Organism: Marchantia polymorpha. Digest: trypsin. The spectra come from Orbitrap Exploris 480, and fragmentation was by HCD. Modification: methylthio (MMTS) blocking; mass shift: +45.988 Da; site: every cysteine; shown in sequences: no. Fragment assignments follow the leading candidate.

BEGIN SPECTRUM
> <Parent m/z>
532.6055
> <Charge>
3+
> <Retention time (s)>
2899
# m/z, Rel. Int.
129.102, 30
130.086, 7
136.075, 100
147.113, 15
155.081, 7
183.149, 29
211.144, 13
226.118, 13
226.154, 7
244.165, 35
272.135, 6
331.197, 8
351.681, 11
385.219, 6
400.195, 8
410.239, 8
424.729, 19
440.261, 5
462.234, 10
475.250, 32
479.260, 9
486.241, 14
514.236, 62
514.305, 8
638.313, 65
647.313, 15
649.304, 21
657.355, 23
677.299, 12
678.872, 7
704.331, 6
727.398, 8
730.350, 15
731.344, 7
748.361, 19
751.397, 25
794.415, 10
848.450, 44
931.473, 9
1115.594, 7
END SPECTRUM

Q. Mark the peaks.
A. 147.11 -> y1, 244.17 -> y2, 331.20 -> y3, 475.25 -> y5, 638.31 -> y6, 751.40 -> y7, 848.45 -> y8, 424.73 -> y8++, 462.23 -> b4, 647.31 -> b6, 748.36 -> b7, 129.10 -> y1-H2O, 130.09 -> y1-NH3, 226.15 -> y2-H2O, 730.35 -> b7-H2O, 183.15 -> internal-PL-CO, 211.14 -> internal-PL, 136.08 -> imm. Y

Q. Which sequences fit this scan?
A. KFADQGTPLYGSSPK (99%)
Likely co-fragmented peptide: RDQNYPGAIAIHHPNVAEK/4 at m/z 533.28, with 272.14 -> b2, 400.20 -> b3, 514.24 -> b4, 657.36 -> y6, 677.30 -> b5, 794.42 -> y7, 931.47 -> y8, 1115.59 -> y10